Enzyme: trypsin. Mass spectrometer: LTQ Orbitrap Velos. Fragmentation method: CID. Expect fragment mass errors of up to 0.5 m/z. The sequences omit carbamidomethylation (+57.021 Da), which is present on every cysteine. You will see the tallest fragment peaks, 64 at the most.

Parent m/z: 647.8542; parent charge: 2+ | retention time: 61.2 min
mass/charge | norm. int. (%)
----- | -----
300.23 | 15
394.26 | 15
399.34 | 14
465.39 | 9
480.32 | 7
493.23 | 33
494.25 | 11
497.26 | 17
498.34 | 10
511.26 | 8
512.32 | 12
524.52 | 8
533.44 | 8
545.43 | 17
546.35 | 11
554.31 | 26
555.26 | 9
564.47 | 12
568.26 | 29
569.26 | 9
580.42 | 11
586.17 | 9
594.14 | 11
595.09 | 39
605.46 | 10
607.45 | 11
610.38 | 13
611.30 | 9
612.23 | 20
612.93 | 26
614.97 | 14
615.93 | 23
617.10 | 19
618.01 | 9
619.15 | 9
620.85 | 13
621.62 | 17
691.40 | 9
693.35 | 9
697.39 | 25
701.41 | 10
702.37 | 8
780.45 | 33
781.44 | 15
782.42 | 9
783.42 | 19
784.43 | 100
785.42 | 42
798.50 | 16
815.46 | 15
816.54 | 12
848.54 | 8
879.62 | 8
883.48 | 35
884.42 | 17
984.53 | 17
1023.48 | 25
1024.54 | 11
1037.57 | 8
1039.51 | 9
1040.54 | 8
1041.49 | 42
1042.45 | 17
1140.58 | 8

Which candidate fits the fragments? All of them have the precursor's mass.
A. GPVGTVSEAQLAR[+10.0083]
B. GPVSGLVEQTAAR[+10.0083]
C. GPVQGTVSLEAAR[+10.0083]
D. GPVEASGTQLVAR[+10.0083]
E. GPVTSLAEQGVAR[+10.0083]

Pick A, GPVGTVSEAQLAR[+10.0083].

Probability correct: 0.99
Ion assignments: 497.26 (y4); 568.26 (y5 +A); 697.39 (y6 +E); 784.43 (y7 +S); 883.48 (y8 +V); 984.53 (y9 +T); 1041.49 (y10 +G); 1140.58 (y11 +V); 511.26 (b6); 798.50 (b9 +SEA); 1039.51 (b11 +QL); 480.32 (y4-NH3); 394.26 (b5-H2O); 780.45 (b9-H2O); 493.23 (b6-H2O or y9++); 569.26 (y5 M+1); 781.44 (b9-H2O M+1); 785.42 (y7 M+1); 884.42 (y8 M+1); 1042.45 (y10 M+1)